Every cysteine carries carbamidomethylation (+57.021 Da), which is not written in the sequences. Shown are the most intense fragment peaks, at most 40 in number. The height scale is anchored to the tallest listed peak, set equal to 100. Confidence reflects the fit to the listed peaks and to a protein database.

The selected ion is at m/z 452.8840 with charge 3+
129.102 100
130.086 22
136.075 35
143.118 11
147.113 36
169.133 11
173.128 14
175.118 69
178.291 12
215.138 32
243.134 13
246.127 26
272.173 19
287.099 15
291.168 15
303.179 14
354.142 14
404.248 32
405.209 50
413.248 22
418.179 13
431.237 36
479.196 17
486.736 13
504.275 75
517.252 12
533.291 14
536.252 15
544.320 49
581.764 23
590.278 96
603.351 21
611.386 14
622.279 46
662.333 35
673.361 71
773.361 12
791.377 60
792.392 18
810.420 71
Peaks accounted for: 143.118 = a2, 175.118 = y1, 287.099 = GDN internal, 303.179 = y2, 431.237 = y3, 536.252 = y8^2, 544.320 = y4, 590.278 = y10-64^2, 622.279 = y10^2, 673.361 = y5, 810.420 = y6
Proposed peptide: IGDNM(ox)HELQQR - 0.99
Mods: oxidation on M5
Molecular formula: C54H89N19O20S
Calculated monoisotopic mass: 1355.6252 Da
Explained intensity: 39%
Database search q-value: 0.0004
From protein: Apolipoprotein A-IV (APOA4, A0A6J2C0Z8)
Location: 124-134
Observed mass: 1355.630 Da
Order not shown by the fragments: G2-D3, N4-M5

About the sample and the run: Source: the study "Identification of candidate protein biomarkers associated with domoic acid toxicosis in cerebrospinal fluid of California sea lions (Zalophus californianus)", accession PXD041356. The sample was sourced from Zalophus californianus. Sample details: material: cerebrospinal fluid; setting: stranded animals in rehabilitation, collected post-mortem. Peptides were generated by digestion with trypsin. Tandem mass spectra were obtained on Orbitrap Fusion Lumos.